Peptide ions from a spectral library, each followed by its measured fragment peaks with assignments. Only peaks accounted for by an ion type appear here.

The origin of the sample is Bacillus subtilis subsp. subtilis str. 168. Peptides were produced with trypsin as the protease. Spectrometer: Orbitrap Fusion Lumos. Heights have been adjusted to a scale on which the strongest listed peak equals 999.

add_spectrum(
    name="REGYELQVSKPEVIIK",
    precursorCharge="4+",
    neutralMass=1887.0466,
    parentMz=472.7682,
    Mz=[129.102, 130.086, 136.075, 147.113, 187.144, 216.134, 242.149, 260.196, 318.142, 326.171, 338.217, 343.172, 374.684, 380.905, 413.773, 418.598, 438.714, 439.255, 457.289, 468.517, 478.241, 488.248, 506.235, 506.823, 561.847, 562.340, 570.853, 607.283, 627.394, 635.278, 698.444, 748.362, 826.539, 876.420, 913.571],
    abundance=[285, 62, 120, 78, 41, 101, 76, 54, 29, 57, 30, 159, 94, 28, 73, 96, 47, 48, 182, 30, 77, 38, 403, 585, 169, 279, 593, 74, 175, 999, 192, 192, 32, 56, 62],
    label=["y1-H2O", "y1-NH3", "immonium Y", "y1", "y3(2+)", "internal-SK", "internal-LQ", "y2", "b5(2+)", "internal-PEV", "y9(3+)", "b3", "b6(2+)", "y10(3+)", "y7(2+)", "y11(3+)", "b7(2+)", "internal-PEVI", "y8(2+)", "precursor-NH3(4+)", "a4", "b8(2+)", "b4", "y9(2+)", "y10-H2O(2+)", "y10-NH3(2+)", "y10(2+)", "a5", "y11(2+)", "b5", "y6", "b6", "y7", "b7", "y8"]
)
Assignment confidence: 0.99

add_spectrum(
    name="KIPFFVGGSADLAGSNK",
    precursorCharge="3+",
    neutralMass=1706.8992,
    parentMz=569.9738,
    Mz=[120.081, 129.102, 217.133, 242.186, 245.128, 261.156, 295.169, 317.192, 348.188, 366.726, 387.198, 392.197, 395.237, 405.209, 422.712, 423.747, 431.717, 460.226, 467.263, 476.246, 479.733, 486.307, 488.738, 491.265, 493.776, 538.272, 548.286, 560.295, 563.970, 564.304, 589.330, 605.381, 607.832, 616.349, 616.837, 633.376, 652.355, 704.357, 704.449, 724.862, 732.444, 733.867, 775.394, 789.465, 846.486, 862.426, 915.508, 919.447, 933.520, 958.458, 976.469, 1075.537, 1101.570, 1119.582],
    abundance=[191, 550, 62, 253, 155, 96, 84, 58, 92, 102, 52, 322, 106, 820, 48, 76, 73, 47, 99, 999, 84, 171, 173, 175, 114, 78, 49, 124, 188, 288, 359, 97, 49, 71, 188, 630, 141, 700, 56, 60, 244, 257, 236, 91, 107, 142, 87, 203, 89, 130, 678, 61, 56, 225],
    label=["immonium F", "y1-H2O", "internal-PF-CO", "b2", "internal-PF", "y2", "y6(2+)", "b5(2+)", "y3", "b6(2+)", "y4-H2O", "internal-PFF", "b7(2+)", "y4", "y9-H2O(2+)", "b8(2+)", "y9(2+)", "y10(2+)", "b9(2+)", "y5", "y11-H2O(2+)", "b4", "y11(2+)", "internal-PFFV", "b10-H2O(2+)", "y12(2+)", "internal-PFFVG", "b11(2+)", "precursor-H2O(3+)", "precursor-H2O(3+) iso1", "y6", "a5", "b12-H2O(2+)", "b5-NH3", "b12(2+)", "b5", "b13(2+)", "y7", "a6", "y15-H2O(2+)", "b6", "y15(2+)", "y8", "b7", "b8", "y9", "b9-H2O", "y10", "b9", "y11-H2O", "y11", "y12", "b11-H2O", "b11"]
)
Assignment confidence: 0.99

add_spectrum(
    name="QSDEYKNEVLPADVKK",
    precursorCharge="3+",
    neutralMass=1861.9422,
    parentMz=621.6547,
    Mz=[129.102, 147.113, 216.098, 244.093, 245.077, 275.208, 284.124, 320.195, 329.200, 343.161, 372.188, 374.276, 383.192, 385.742, 442.157, 443.141, 460.167, 471.256, 488.704, 489.197, 489.303, 497.709, 511.288, 538.238, 538.732, 547.243, 560.340, 594.780, 603.786, 605.220, 606.204, 615.651, 639.382, 657.393, 702.398, 733.315, 736.338, 770.477, 824.433, 848.341, 867.948, 869.545, 977.384, 994.411, 1076.453, 1093.479, 1189.539, 1206.563],
    abundance=[106, 47, 37, 27, 23, 41, 87, 27, 324, 31, 22, 81, 78, 71, 35, 52, 21, 56, 60, 46, 32, 74, 59, 54, 48, 106, 53, 63, 111, 51, 34, 871, 31, 999, 36, 28, 23, 261, 61, 31, 67, 60, 139, 40, 128, 77, 32, 36],
    label=["y1-H2O", "y1", "b2", "internal-NE", "internal-DE", "y2", "internal-PAD", "y6-H2O(2+)", "y6(2+)", "internal-NEV", "internal-KNE", "y3", "internal-PADV", "y7(2+)", "b4-H2O", "b4-NH3", "b4", "internal-KNEV", "b8-H2O(2+)", "b8-NH3(2+)", "y4", "b8(2+)", "internal-PADVK", "b9-H2O(2+)", "b9-NH3(2+)", "b9(2+)", "y5", "b10-H2O(2+)", "b10(2+)", "b5-H2O", "b5-NH3", "precursor-H2O(3+)", "y6-H2O", "y6", "y12(2+)", "b6-H2O", "b13-H2O(2+)", "y7", "y14(2+)", "b7-NH3", "y15(2+)", "y8", "b8-NH3", "b8", "b9-NH3", "b9", "b10-NH3", "b10"]
)
Assignment confidence: 0.99

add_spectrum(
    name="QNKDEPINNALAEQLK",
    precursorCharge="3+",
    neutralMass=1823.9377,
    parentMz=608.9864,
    Mz=[129.102, 130.086, 147.113, 229.093, 347.661, 356.667, 388.256, 413.209, 461.716, 500.774, 517.299, 518.247, 527.251, 553.764, 554.258, 562.770, 588.336, 598.247, 602.983, 603.317, 615.273, 619.313, 695.299, 701.419, 772.456, 791.927, 808.385, 886.500, 922.426, 983.515, 1000.543],
    abundance=[112, 93, 114, 126, 130, 102, 74, 86, 91, 168, 190, 150, 89, 147, 312, 311, 879, 156, 388, 588, 121, 181, 125, 999, 344, 82, 106, 388, 90, 104, 207],
    label=["y1-H2O", "y1-NH3", "y1", "internal-NN", "b6-H2O(2+)", "b6(2+)", "y3", "b7(2+)", "b8-NH3(2+)", "y9(2+)", "y4", "b9-H2O(2+)", "b9(2+)", "b10-H2O(2+)", "b10-NH3(2+)", "b10(2+)", "y5", "b5-NH3", "precursor-H2O(3+)", "precursor-NH3(3+)", "b5", "b11(2+)", "b6-NH3", "y6", "y7", "y14(2+)", "b7-NH3", "y8", "b8-NH3", "y9-NH3", "y9"]
)
Assignment confidence: 0.99